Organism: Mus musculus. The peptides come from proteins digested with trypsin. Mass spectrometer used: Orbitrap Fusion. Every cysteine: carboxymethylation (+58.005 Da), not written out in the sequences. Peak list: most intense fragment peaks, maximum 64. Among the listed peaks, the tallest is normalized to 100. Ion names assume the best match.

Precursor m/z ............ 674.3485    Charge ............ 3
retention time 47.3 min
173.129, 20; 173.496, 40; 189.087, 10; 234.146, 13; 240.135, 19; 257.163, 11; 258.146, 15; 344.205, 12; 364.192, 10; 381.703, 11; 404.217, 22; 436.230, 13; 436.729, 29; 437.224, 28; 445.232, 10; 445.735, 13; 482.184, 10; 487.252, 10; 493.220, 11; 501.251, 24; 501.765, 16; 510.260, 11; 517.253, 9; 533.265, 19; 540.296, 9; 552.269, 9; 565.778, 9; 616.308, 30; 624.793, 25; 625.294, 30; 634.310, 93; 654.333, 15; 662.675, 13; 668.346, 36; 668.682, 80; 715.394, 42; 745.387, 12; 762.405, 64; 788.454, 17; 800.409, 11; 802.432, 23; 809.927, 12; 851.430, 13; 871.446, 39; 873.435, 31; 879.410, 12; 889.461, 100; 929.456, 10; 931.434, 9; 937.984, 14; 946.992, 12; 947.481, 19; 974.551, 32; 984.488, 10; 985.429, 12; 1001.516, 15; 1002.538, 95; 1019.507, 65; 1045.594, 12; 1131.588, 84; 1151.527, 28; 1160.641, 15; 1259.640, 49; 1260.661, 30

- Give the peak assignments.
  b8 889.461; b9 1002.538; y6 634.310; b10 1131.588; prec-17^3 668.682; y9 1019.507; y7 762.405; b11 1259.640; b6 715.394; b8-18 871.446; prec-18^3 668.346; a9 974.551; b16^2 873.435; y6-18 616.308; y8-18^2 436.729; y8-17^2 437.224; y9-18^2 501.251; b7 802.432; y4 404.217; y5 533.265; b9^2 501.765; y2-18 258.146; y9-18 1001.516; b17^2 937.984; b8-18^2 436.230; y8^2 445.735; y7-17 745.387; y9^2 510.260; int(QK) 257.163; y7^2 381.703; b14-18^2 800.409; b8^2 445.232; b17-17^2 929.456; int(EQKT) 487.252; b4 517.253

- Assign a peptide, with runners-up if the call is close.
  1. SSWRVVSSIEQKTEGAEK - 0.99

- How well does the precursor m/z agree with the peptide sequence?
  Using the theoretical m/z of 674.3481, one obtains an error of +0.6 ppm.